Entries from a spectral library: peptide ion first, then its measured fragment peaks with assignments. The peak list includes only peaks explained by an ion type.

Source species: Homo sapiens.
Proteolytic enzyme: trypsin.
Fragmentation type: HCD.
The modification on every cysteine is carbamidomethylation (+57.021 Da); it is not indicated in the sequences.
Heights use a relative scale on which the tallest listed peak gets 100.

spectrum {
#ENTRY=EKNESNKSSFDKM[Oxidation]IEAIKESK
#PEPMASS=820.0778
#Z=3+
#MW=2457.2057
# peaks
129.102 <100> <y1-H2O>
130.086 <8> <y1-NH3>
147.113 <10> <y1>
216.134 <9> <y2-H2O>
234.145 <51> <y2>
240.134 <56> <b2-H2O>
243.144 <12> <KN internal>
244.092 <11> <NE internal>
244.130 <9> <DK internal>
258.145 <9> <b2>
314.171 <5> <IEA internal>
345.177 <19> <y3-H2O>
354.177 <25> <b3-H2O>
363.188 <27> <y3>
372.188 <13> <b3>
442.267 <6> <EAIK internal>
473.273 <7> <y4-H2O>
483.220 <8> <b4-H2O>
491.283 <24> <y4>
596.832 <11> <y10++>
604.365 <12> <y5>
675.404 <21> <y6>
688.823 <11> <b12-H2O++>
697.829 <5> <b12++>
698.335 <7> <b12++ isotope>
734.360 <6> <y19+++>
771.355 <7> <b13++>
798.743 <14> <prec-CH4SO+++>
804.446 <25> <y7>
814.077 <10> <prec-H2O+++>
814.405 <25> <prec-NH3+++>
830.407 <5> <b7>
917.531 <25> <y8>
970.499 <6> <y17-H2O++>
979.504 <7> <y17++>
1012.028 <6> <y18-CH4SO++>
1044.026 <6> <y18++>
1064.573 <10> <y9>
1069.043 <22> <y19-CH4SO++>
1101.041 <13> <y19++>
1128.666 <5> <y10-CH4SO>
1266.562 <10> <b11>
1564.831 <5> <y14-CH4SO>
}
Reliability: very high, 99%

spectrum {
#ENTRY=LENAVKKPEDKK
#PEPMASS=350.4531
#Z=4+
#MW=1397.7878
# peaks
101.107 <5> <immonium K>
102.055 <15> <immonium E>
129.102 <100> <y1-H2O>
130.086 <18> <y1-NH3>
147.112 <27> <y1>
187.107 <1> <y3-NH3++>
215.139 <6> <a2>
243.133 <2> <b2>
257.196 <15> <y2-H2O>
258.181 <2> <y2-NH3>
275.207 <16> <y2>
285.155 <2> <NAV internal>
297.119 <8> <ENA-H2O internal>
299.664 <2> <y5-H2O++>
308.667 <6> <y5++>
315.128 <4> <ENA internal>
337.186 <1> <KPE-H2O internal>
342.128 <5> <PED internal>
355.196 <1> <KPE internal>
356.264 <1> <VKK internal>
357.176 <4> <b3>
372.713 <3> <y6++>
390.232 <4> <y3>
427.303 <1> <AVKK internal>
429.240 <1> <y11+++>
436.760 <1> <y7++>
470.224 <10> <KPED internal>
477.290 <1> <y8-H2O++>
486.299 <3> <y8++>
512.809 <2> <y9-H2O++>
521.814 <4> <y9++>
578.836 <2> <y10++>
598.318 <11> <y5-H2O>
616.329 <24> <y5>
726.409 <4> <y6-H2O>
744.420 <5> <y6>
872.519 <2> <y7>
}
Reliability: very high, 99%

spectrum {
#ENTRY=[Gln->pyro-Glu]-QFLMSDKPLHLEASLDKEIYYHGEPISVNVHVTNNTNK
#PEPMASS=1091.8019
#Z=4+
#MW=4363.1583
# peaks
110.072 <33> <immonium H>
129.103 <28> <y1-H2O>
244.129 <10> <y2-NH3>
261.156 <15> <y2>
344.197 <10> <a3>
372.192 <66> <b3>
464.238 <25> <y8++>
476.246 <10> <y4>
503.232 <20> <b4>
590.797 <21> <b10++>
647.336 <9> <b11++>
691.338 <66> <y6>
711.861 <14> <b12++>
747.384 <14> <b13++>
768.911 <47> <y14++>
781.889 <9> <b14-H2O++>
782.388 <12> <b14-NH3++>
790.406 <52> <y7>
852.771 <12> <y22+++>
861.944 <32> <y16++>
881.435 <9> <b22+++>
904.951 <18> <b16++>
927.465 <72> <y8>
930.472 <30> <y17++>
943.466 <34> <b24+++>
943.795 <65> <b24+++ isotope>
969.002 <10> <b17++>
969.501 <15> <b17++ isotope>
975.815 <9> <b25+++>
999.007 <11> <y35++++>
1012.009 <17> <y18++>
1013.512 <19> <b26+++>
1024.512 <10> <y27+++>
1025.513 <10> <b9-H2O>
1026.531 <16> <y9>
1027.530 <17> <y9 isotope>
1033.519 <21> <b18++>
1043.523 <21> <b9>
1081.548 <11> <b19-NH3++>
1087.298 <11> <prec-H2O++++>
1087.548 <47> <prec-NH3++++>
1087.797 <99> <prec-NH3++++ isotope>
1088.047 <100> <prec-NH3++++ 2nd isotope>
1090.061 <16> <b19++>
1113.555 <13> <b29+++>
1140.577 <32> <y10>
1146.587 <13> <b30+++>
1150.083 <11> <y20++>
1171.594 <13> <b20++>
1177.939 <20> <y31+++>
1180.579 <17> <b10>
1214.603 <10> <y21++>
1239.652 <13> <y11>
1253.117 <12> <b21++>
1253.630 <31> <b21++ isotope>
1278.656 <9> <y22++>
1287.990 <11> <y34+++>
1308.663 <9> <y12-H2O>
1321.663 <18> <b22++>
1326.682 <25> <y12>
1414.688 <21> <b24++>
1536.806 <48> <y14>
1722.880 <9> <y16>
1808.898 <9> <b16>
1809.898 <11> <b16 isotope>
}
Reliability: very high, 99%

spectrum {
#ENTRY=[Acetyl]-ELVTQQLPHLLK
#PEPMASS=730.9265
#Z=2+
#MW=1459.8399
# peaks
102.054 <6> <immonium E>
144.065 <9> <a1>
147.112 <17> <y1>
230.113 <6> <TQ internal>
235.118 <5> <PH internal>
257.148 <85> <a2>
260.195 <7> <y2>
267.132 <23> <b2-H2O>
285.143 <100> <b2>
356.216 <5> <a3>
358.169 <11> <TQQ internal>
366.198 <11> <b3-H2O>
373.282 <5> <y3>
384.213 <21> <b3>
485.262 <7> <b4>
510.336 <6> <y4>
539.321 <11> <y9++>
607.389 <66> <y5>
720.475 <25> <y6>
741.372 <6> <b6>
848.532 <30> <y7>
959.562 <14> <y8-NH3>
976.593 <27> <y8>
1077.635 <97> <y9>
1176.708 <32> <y10>
}
Reliability: very high, 99%

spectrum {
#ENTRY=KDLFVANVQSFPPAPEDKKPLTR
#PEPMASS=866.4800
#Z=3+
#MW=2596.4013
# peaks
120.081 <18> <immonium F>
175.119 <5> <y1>
195.114 <2> <PP internal>
226.119 <4> <b2-H2O>
229.119 <2> <DL internal>
244.130 <5> <b2>
247.144 <1> <FV internal>
266.151 <9> <PPA internal>
285.156 <2> <VAN internal>
357.216 <2> <b3>
371.750 <2> <y6++>
376.190 <2> <DLF internal>
429.265 <1> <y7++>
486.310 <13> <y4>
492.244 <2> <PPAPE internal>
504.282 <2> <b4>
542.313 <18> <y9++>
551.803 <1> <b10++>
575.356 <2> <a5>
603.349 <7> <b5>
607.272 <4> <PPAPED internal>
614.398 <5> <y5>
626.358 <9> <y11++>
666.375 <2> <y12-NH3++>
674.389 <2> <b6>
674.885 <100> <y12++>
739.426 <2> <y13-H2O++>
742.492 <12> <y6>
748.409 <2> <y13++>
771.401 <2> <b7-NH3>
788.429 <5> <b7>
847.453 <2> <y15-NH3++>
855.967 <5> <y15++>
857.524 <2> <y7>
887.503 <5> <b8>
905.497 <6> <y16++>
962.528 <4> <y17++>
989.524 <2> <y18-NH3++>
998.045 <9> <y18++>
1015.549 <4> <b9>
1047.569 <6> <y19++>
1083.622 <20> <y9>
1102.601 <2> <b10>
1121.119 <2> <y20++>
1154.657 <6> <y10>
1231.656 <7> <b11-H2O>
1235.177 <2> <y22++>
1249.665 <18> <b11>
1251.698 <24> <y11>
1348.756 <28> <y12>
}
Reliability: very high, 99%